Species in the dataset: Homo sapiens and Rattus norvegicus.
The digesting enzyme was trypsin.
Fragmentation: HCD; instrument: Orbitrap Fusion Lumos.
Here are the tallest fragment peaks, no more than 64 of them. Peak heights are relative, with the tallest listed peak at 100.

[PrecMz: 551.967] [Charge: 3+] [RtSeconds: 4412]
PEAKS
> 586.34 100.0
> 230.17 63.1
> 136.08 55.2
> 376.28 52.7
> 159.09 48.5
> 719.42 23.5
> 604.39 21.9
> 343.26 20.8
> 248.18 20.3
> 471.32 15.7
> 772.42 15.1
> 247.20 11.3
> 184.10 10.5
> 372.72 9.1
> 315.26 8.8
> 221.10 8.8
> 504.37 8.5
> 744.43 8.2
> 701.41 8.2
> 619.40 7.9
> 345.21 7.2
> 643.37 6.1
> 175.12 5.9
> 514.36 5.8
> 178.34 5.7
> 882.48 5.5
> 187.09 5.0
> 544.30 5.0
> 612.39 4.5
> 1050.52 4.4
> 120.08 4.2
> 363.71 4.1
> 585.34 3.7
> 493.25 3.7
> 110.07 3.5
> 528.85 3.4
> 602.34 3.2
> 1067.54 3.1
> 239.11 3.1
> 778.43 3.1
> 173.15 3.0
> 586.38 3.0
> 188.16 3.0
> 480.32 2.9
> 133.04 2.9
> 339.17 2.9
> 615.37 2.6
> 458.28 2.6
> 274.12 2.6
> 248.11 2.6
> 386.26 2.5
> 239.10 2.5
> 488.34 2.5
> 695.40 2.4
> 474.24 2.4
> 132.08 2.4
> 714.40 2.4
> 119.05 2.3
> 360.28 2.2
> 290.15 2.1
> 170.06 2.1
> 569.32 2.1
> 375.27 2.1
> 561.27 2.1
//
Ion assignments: 376.28 (y1+) | 604.39 (y2+) | 719.42 (y3+) | 882.48 (y4+) | 343.26 (b1+) | 471.32 (b2+) | 586.34 (b3+) | 772.42 (b4+) | 1050.52 (b6+) | 586.38 (y2-H2O+) | 701.41 (y3-H2O+) | 569.32 (b3-NH3+) | 315.26 (a1+) | 744.43 (a4+) | 136.08 (immonium Y) | 159.09 (immonium W) | 230.17 (intact tag)
Plausible peptides:
#1 (+229.16)-IQDWYDK(+100.02)K(+229.16) 90%
Modifications: a TMT 6/10/11-plex tag on the N-terminus, succinylation on K7 and a TMT 6/10/11-plex tag on K8 | Calculated mass: 1652.8816 Da | Bond coverage: 7 of 7 | From protein: Keratin, type I cytoskeletal 9 (KRT9, P35527) | Position in protein: 185-192